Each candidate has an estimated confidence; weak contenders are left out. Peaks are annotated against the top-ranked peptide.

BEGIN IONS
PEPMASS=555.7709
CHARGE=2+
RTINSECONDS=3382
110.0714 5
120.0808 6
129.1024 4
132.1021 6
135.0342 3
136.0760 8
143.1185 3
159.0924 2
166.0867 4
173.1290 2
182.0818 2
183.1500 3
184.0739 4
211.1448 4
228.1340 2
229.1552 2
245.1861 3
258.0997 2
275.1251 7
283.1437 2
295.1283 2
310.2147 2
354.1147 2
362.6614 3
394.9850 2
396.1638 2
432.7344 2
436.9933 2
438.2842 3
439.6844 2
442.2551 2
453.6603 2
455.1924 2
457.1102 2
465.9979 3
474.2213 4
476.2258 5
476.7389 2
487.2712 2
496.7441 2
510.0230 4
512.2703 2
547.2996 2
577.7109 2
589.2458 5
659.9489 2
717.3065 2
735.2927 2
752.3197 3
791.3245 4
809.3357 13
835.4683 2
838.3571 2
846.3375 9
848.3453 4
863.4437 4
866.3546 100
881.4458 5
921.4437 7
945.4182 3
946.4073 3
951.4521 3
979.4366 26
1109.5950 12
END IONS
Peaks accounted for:
y(1)	132.1021
y(2)	245.1861
b(2)	275.1251
b(4)	474.2213
b(5)	589.2458
b(5)^2+	295.1283
b(7)	809.3357
b(8)	866.3546
b(9)	979.4366
b(6)-17	735.2927
b(7)-18	791.3245
b(7)-18^2+	396.1638
b(8)-18	848.3453
a(8)	838.3571
internal GGL	228.1340
imm H	110.0714
imm Y	136.0760
Candidate sequences:
1. HHAQDYGGLL | near certain, 99%
Precursor mass error: +1.7 ppm
Explained intensity: 57%
Cleavages seen: 6 of 9
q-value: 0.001
Neutral mass: 1109.527 Da
Residues whose order the peaks leave open: A3-Q4, Y6-G7

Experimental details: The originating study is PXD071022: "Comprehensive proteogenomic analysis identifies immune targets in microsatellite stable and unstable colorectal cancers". Derived from Homo sapiens. The sample: material: primary tumor tissue (colon); clinical group: colorectal adenocarcinoma; extract: HLA class I peptides (W6/32 immunoprecipitation). Sample preparation did not include digestion with a protease. The experiment used Orbitrap Ascend as its mass spectrometer.